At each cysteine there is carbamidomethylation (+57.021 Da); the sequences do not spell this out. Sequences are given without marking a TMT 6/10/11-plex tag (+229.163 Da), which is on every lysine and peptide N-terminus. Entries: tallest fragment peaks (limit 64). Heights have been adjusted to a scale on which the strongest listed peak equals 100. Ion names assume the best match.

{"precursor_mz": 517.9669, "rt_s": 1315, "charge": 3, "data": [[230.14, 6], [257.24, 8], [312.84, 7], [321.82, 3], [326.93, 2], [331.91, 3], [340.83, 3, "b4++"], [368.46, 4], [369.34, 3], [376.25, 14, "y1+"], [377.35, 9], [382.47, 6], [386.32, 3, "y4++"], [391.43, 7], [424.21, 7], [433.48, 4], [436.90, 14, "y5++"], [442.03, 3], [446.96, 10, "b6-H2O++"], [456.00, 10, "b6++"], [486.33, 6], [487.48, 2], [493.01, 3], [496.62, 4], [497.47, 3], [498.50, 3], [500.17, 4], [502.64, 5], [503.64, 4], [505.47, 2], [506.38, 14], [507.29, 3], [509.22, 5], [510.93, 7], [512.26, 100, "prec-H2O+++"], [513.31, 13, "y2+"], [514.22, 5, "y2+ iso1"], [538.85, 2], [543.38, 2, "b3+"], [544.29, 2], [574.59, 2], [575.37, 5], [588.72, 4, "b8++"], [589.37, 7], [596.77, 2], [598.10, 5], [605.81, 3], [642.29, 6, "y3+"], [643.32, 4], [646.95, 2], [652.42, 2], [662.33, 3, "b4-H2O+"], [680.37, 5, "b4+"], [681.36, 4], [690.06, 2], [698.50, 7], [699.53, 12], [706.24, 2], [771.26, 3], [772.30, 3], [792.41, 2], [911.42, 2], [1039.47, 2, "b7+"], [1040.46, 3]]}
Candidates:
#1 ILSHTEEHK, 0.99
Elemental formula: C63[13C]8H116N16[15N]2O20; Precursor error: -2.2 ppm; Backbone bonds with an ion: 6 of 8; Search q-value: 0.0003; Measured neutral mass: 1550.879 Da; Order taken from the database: I1-S3

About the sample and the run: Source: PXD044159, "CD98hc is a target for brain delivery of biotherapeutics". Sample origin: Homo sapiens. Protein cleavage by trypsin. Fragmentation: CID; instrument: Orbitrap Fusion. Fragments were measured at unit resolution, so match them within 0.5 m/z.